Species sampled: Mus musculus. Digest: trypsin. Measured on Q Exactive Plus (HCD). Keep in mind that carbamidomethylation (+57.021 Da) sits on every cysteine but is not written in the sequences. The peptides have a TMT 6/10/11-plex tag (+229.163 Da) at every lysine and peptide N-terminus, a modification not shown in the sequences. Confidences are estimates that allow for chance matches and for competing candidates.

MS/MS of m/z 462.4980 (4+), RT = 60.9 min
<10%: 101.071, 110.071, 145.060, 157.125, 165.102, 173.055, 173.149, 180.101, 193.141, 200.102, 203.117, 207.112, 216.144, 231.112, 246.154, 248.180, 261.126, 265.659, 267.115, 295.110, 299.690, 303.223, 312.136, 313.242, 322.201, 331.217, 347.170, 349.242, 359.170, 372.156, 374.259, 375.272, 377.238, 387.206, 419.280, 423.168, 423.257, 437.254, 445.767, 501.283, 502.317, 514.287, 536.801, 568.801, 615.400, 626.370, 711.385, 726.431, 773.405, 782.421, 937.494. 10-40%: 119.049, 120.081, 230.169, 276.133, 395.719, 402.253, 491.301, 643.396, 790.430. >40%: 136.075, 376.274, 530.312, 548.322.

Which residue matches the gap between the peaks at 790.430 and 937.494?
The spacing of 147.064 matches phenylalanine (F), whose residue mass is 147.068.

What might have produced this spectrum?
TAQIM(+15.99)FQAYGDK
Conf.: 99%
Other possibilities: none

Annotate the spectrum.
immonium Y (136.08), y3 (548.32), y1 (376.27), b3 (530.31), immonium F (120.08), whole tag (230.17), b4 (643.40), b2 (402.25), b5 (790.43), y2 (491.30), int FQ (276.13), b1 (331.22), immonium Q (101.07), y4 (711.39), b5-CH4SO (726.43), int M(+15.99)F-CO (267.12), a3 (502.32), y3-H2O 2+ (265.66), a4 (615.40), int M(+15.99)FQ (423.17), b4-NH3 (626.37), int M(+15.99)F (295.11), y5 (782.42), int IM(+15.99) (261.13), a2 (374.26), int AQ (200.10), b5-NH3 (773.41), int GD (173.06), b6 (937.49), int FQA (347.17), int GD-CO (145.06), y2 2+ (246.15), a1 (303.22)

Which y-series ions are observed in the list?
y1, y2, y3, y4 and y5.